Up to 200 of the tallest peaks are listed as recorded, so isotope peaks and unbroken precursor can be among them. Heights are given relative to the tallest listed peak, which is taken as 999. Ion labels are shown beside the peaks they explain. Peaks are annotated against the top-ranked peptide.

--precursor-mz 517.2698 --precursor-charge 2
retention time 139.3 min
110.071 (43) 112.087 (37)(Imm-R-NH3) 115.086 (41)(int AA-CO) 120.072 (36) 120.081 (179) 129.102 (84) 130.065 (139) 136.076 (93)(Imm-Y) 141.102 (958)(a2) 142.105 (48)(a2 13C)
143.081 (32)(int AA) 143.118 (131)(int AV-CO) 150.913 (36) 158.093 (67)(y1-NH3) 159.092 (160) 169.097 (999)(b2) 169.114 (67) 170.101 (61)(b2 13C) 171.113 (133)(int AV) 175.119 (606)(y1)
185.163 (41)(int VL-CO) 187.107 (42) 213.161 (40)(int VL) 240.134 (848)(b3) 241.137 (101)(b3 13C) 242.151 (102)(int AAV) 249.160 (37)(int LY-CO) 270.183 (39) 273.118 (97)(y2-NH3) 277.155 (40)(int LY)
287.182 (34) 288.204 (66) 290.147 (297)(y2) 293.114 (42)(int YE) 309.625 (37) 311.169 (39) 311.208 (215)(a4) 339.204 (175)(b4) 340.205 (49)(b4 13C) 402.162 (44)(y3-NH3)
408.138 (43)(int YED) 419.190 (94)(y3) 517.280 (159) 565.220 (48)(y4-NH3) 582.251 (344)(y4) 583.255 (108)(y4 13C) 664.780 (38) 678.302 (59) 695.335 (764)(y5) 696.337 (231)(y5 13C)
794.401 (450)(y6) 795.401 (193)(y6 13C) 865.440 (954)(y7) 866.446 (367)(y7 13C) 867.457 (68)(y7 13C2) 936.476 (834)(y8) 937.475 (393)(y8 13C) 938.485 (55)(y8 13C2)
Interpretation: PAAVLYEDR (prob. 99%)
PTMs: none | Chemical formula: C46H72N12O15 | Calculated mass: 1032.5240 Da | Error: +1.0 ppm | Intensity explained: 89% | Protein: Enzyme (Rmet_4770, Q1LDZ4) | Location: 45-53 | Taxon: Cupriavidus metallidurans | Termini: one end was not made by the enzyme | Order not shown by the fragments: none

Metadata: Species sampled: Cupriavidus metallidurans CH34. The sample: medium: Tris-buffered mineral salt medium with sodium gluconate. The digesting enzyme was trypsin. Data were collected with HCD fragmentation on Orbitrap Exploris 480.